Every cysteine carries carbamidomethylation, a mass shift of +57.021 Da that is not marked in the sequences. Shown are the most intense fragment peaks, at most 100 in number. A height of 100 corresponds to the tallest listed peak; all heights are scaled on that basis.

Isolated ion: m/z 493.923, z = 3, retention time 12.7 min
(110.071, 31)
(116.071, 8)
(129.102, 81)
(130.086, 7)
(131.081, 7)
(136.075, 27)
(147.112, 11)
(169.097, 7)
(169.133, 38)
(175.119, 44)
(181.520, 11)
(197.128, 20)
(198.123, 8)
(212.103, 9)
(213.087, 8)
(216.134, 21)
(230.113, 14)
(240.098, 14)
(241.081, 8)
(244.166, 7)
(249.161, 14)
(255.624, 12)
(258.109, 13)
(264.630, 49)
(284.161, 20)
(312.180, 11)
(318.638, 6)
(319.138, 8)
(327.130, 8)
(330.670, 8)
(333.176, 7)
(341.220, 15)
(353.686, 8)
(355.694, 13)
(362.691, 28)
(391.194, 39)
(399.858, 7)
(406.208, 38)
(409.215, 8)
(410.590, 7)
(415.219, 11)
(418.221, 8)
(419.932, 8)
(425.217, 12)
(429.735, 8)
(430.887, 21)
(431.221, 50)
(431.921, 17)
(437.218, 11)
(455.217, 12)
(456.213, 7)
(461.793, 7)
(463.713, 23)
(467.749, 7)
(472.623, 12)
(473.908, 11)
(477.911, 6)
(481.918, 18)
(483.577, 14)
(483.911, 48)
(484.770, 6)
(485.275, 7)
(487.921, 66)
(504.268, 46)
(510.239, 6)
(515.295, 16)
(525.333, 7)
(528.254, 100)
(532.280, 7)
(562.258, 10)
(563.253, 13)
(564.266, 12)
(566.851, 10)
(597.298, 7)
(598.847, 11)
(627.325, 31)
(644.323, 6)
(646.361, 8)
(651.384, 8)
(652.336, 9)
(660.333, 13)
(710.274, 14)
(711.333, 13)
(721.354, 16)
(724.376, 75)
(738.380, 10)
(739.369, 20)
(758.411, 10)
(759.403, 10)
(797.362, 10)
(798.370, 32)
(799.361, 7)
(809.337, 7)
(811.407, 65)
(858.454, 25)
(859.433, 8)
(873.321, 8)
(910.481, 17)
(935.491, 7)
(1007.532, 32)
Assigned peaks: 175.12 -> y1 +R; 391.19 -> y3 +TD; 528.25 -> y4 +H; 264.63 -> y4^2+; 627.33 -> y5 +V; 724.38 -> y6 +P; 362.69 -> y6^2+; 811.41 -> y7 +S; 406.21 -> y7^2+; 910.48 -> y8 +V; 1007.53 -> y9 +P; 504.27 -> y9^2+; 258.11 -> b2 +QE; 510.24 -> y4-H2O; 255.62 -> y4-H2O^2+; 353.69 -> y6-H2O^2+; 240.10 -> b2-H2O; 241.08 -> b2-NH3; 327.13 -> b3-H2O; 456.21 -> b4-NH3; 652.34 -> b6-NH3; 738.38 -> b7-H2O; 739.37 -> b7-NH3; 418.22 -> b8-H2O^2+; 935.49 -> b9-NH3; 467.75 -> b9-H2O^2+; 644.32 -> b12-H2O^2+; 230.11 -> a2; 487.92 -> p-H2O^3+; 169.13 -> int. PV-CO; 197.13 -> int. PV; 198.12 -> int. SK-H2O; 216.13 -> int. SK; 284.16 -> int. PVS; 110.07 -> immonium H
Rank 1: QESKPVSPVHTDR
Estimated confidence: 99%
Alternatives: none found
Chemical formula: C62H102N20O22
Calculated monoisotopic mass: 1478.7478 Da
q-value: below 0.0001
Protein's organism: Toxoplasma gondii
Measured neutral mass: 1478.747 Da
Residues whose order the peaks leave open: Q1-E2, S3-K4, T11-D12

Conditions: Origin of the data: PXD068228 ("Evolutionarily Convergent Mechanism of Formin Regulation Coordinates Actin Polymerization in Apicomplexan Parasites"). Origin (species): Toxoplasma gondii ME49. Experimental condition: strain: ME49; extract: in-gel tryptic digest. Enzyme used for proteolysis: trypsin. Instrument for these spectra: Orbitrap Eclipse.